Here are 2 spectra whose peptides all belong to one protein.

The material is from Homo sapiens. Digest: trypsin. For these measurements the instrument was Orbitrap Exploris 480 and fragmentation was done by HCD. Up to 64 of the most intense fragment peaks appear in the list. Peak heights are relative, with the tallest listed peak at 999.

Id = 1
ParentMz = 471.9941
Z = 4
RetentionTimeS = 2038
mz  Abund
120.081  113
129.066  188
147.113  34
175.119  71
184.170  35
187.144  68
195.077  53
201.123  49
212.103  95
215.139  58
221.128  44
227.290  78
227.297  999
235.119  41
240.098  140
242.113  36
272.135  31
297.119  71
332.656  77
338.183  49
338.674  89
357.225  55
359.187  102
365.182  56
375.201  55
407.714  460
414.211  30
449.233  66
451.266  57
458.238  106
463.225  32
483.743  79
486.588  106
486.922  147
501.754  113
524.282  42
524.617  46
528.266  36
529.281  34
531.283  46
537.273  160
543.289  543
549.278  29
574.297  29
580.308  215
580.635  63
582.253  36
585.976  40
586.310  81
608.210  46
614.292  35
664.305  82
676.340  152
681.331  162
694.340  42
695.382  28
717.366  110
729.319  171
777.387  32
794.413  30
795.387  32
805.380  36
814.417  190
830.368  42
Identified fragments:
| m/z | ion |
|---|---|
| 175.119 | y1 |
| 235.119 | internal PH |
| 240.098 | b2-18 |
| 272.135 | internal RD |
| 297.119 | b3-18 |
| 338.183 | y2 |
| 359.187 | y5(2+) |
| 407.714 | y6(2+) |
| 449.233 | y7-18(2+) |
| 451.266 | y3 |
| 458.238 | y7(2+) |
| 486.588 | y12(3+) |
| 486.922 | y12(3+)+i |
| 501.754 | y8(2+) |
| 524.282 | y13(3+) |
| 524.617 | y13(3+)+i |
| 528.266 | y9-18(2+) |
| 537.273 | y9(2+) |
| 543.289 | y14(3+) |
| 580.308 | y4 |
| 585.976 | y15(3+) |
| 586.310 | y15(3+)+i |
| 681.331 | b6-18 |
| 717.366 | y5 |
| 794.413 | b7-18 |
| 814.417 | y6 |
Peptide: EQGLRDIASTPHELYR (secure, 99%)

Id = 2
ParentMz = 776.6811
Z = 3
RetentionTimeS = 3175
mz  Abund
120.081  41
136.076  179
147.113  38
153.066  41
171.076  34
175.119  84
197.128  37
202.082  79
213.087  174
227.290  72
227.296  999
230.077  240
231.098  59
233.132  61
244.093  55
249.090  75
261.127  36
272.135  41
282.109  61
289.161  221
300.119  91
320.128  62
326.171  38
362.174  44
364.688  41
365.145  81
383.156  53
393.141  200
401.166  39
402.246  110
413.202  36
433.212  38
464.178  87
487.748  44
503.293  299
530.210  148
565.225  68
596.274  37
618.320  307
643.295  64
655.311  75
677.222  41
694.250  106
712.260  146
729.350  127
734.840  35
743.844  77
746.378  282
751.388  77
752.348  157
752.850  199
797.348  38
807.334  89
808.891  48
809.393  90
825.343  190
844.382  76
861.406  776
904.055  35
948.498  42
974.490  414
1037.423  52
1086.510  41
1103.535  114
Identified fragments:
| m/z | ion |
|---|---|
| 136.076 | imm Y |
| 175.119 | y1 |
| 202.082 | a2 |
| 213.087 | internal PD |
| 230.077 | b2 |
| 231.098 | internal TE |
| 233.132 | internal M[Oxidation]L-28 |
| 244.093 | internal DQ |
| 249.090 | internal TM[Oxidation] |
| 261.127 | internal M[Oxidation]L |
| 272.135 | y2-17 |
| 282.109 | internal PDS-18 |
| 289.161 | y2 |
| 300.119 | internal PDS |
| 320.128 | internal ATM[Oxidation] |
| 326.171 | internal LPD |
| 362.174 | internal TM[Oxidation]L |
| 364.688 | y6-18(2+) |
| 365.145 | a3 |
| 393.141 | b3 |
| 401.166 | internal PDST |
| 402.246 | y3 |
| 413.202 | internal LPDS |
| 433.212 | internal ATM[Oxidation]L |
| 464.178 | b4 |
| 487.748 | y8(2+) |
| 503.293 | y4 |
| 530.210 | internal PDSTE |
| 565.225 | b5 |
| 618.320 | y5 |
| 643.295 | internal PDSTEI |
| 694.250 | b6-18 |
| 712.260 | b6 |
| 729.350 | y6-17 |
| 746.378 | y6 |
| 752.348 | y13(2+) |
| 752.850 | y13(2+)+i |
| 797.348 | a7 |
| 807.334 | b7-18 |
| 808.891 | y14(2+) |
| 809.393 | y14(2+)+i |
| 825.343 | b7 |
| 844.382 | y7-17 |
| 861.406 | y7 |
| 974.490 | y8 |
| 1037.423 | b9 |
| 1086.510 | y9-17 |
| 1103.535 | y9 |
Peptide: NDYATM[Oxidation]LPDSTEIDQDTINR (secure, 99%)

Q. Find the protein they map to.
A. Collagen alpha-2(VI) chain (COL6A2, P12110).

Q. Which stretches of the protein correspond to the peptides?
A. EQGLRDIASTPHELYR (198-213), NDYATMLPDSTEIDQDTINR (214-233).

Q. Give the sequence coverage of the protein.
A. Covered residues: 36/1019 (4%).